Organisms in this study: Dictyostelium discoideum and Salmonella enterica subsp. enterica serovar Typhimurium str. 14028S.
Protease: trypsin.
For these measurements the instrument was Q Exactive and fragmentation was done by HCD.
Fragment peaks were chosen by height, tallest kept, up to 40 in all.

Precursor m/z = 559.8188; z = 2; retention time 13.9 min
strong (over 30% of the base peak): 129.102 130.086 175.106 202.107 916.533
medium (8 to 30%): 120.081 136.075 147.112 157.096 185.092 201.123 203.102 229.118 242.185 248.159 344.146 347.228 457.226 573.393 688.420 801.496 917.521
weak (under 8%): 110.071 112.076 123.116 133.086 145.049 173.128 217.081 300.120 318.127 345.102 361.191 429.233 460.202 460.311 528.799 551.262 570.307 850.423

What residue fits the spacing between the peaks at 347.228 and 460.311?
The peaks are 113.083 apart, matching leucine or isoleucine (L/I) with residue mass 113.084.

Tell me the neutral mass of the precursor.
1117.623 Da. Working: subtract the proton mass 1.00728 from the m/z, then multiply by 2.

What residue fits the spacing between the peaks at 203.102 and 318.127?
Taking the difference yields 115.025, in agreement with aspartate (D), residue mass 115.027.

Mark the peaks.
* 129.102 = y1-H2O
* 130.086 = y1-NH3
* 147.112 = y1
* 173.128 = internal VT-CO
* 175.106 = a2
* 185.092 = b2-H2O
* 201.123 = internal VT
* 203.102 = b2
* 217.081 = internal TD
* 229.118 = internal DL
* 248.159 = y2
* 300.120 = b3-H2O
* 318.127 = b3
* 344.146 = internal DLD
* 347.228 = y3
* 457.226 = internal DLDL
* 460.311 = y4
* 573.393 = y5
* 688.420 = y6
* 801.496 = y7
* 916.533 = y8

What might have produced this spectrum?
TTDLDLIVTK
ID confidence: 0.99

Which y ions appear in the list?
y1, y2, y3, y4, y5, y6, y7 and y8.

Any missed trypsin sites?
No, none.

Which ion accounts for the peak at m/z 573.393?
mz=573.393; ion=y5; description=the last 5 residues (LIVTK), charge 1+